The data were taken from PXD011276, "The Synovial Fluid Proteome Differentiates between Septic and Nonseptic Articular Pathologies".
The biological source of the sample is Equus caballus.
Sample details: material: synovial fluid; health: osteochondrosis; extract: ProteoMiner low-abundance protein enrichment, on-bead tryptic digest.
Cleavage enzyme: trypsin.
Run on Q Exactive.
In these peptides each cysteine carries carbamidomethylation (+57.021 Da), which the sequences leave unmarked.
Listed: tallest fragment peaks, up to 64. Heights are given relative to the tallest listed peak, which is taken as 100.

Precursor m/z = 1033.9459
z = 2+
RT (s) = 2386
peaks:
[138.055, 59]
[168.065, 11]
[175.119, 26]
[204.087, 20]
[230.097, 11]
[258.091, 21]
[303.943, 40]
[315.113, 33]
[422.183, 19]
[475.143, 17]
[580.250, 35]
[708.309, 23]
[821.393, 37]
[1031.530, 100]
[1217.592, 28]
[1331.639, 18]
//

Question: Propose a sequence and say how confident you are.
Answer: CGPCFNNGEPILQGTSCR
ID confidence: very strong, 98%
Alternative assignments: -

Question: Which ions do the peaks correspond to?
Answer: 1031.530 -> y9 | 821.393 -> y7 | 580.250 -> y5 | 315.113 -> b3 | 1217.592 -> y11 | 175.119 -> y1 | 708.309 -> y6 | 258.091 -> internal-PC | 422.183 -> y3 | 1331.639 -> y12 | 475.143 -> b4 | 230.097 -> internal-PC-CO

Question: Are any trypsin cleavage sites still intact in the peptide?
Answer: No, none.